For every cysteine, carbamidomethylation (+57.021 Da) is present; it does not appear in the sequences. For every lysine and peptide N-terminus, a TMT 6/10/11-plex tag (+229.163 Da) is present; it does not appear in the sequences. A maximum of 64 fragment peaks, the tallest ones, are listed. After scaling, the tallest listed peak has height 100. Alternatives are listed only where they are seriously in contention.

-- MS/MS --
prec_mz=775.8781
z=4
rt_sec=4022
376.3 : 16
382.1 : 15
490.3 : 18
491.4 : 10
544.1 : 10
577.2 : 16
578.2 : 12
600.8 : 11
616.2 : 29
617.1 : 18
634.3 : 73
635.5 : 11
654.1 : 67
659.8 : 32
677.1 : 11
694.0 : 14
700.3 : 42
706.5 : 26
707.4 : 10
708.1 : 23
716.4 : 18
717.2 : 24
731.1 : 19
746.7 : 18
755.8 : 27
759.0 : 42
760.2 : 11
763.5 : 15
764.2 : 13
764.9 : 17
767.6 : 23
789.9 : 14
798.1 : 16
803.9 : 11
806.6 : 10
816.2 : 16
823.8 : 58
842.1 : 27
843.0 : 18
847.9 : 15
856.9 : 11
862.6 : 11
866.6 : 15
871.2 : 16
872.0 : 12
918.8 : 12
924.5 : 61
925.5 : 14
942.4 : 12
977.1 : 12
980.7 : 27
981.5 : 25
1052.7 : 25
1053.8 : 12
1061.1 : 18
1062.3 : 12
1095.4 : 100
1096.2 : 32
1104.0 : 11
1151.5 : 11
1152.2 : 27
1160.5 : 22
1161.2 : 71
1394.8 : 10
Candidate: SQDDQHM(ox)LPFWTDLCSIFGSNK
Confidence: 99%
Modifications: oxidation on M7
Molecular formula: C131[13C]8H208N32[15N]2O42S2
Calculated mass: 3099.4836 Da
Error: -0.1 ppm
Share of listed intensity explained: 17%
Backbone bonds with an ion: 10 of 21
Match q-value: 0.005
Protein's organism: Homo sapiens
Neutral mass: 3099.483 Da
What each peak is:
| m/z | ion |
|---|---|
| 376.3 | y1 |
| 490.3 | y2 |
| 577.2 | y3 |
| 634.3 | y4 |
| 600.8 | b8++ |
| 816.2 | b11++ |
| 866.6 | b12++ |
| 980.7 | b14++ |
| 1104.0 | b16++ |
| 1160.5 | b17++ |
| 763.5 | y5-H2O |

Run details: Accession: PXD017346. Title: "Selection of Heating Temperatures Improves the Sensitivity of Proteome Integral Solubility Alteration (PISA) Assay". Source species: Homo sapiens. The study evaluates how the choice of heating temperatures affects the sensitivity of the proteome integral solubility alteration (PISA) thermal shift assay. Human cell line lysate was treated with a ligand (here 10 mM NAD) or control, heated at selected temperatures (52 and 54 °C), and the soluble fractions were compared by TMT-based quantitative proteomics. enzyme=trypsin. Instrument: Orbitrap Fusion; fragmentation: CID. Fragment m/z values are accurate only to about 0.5.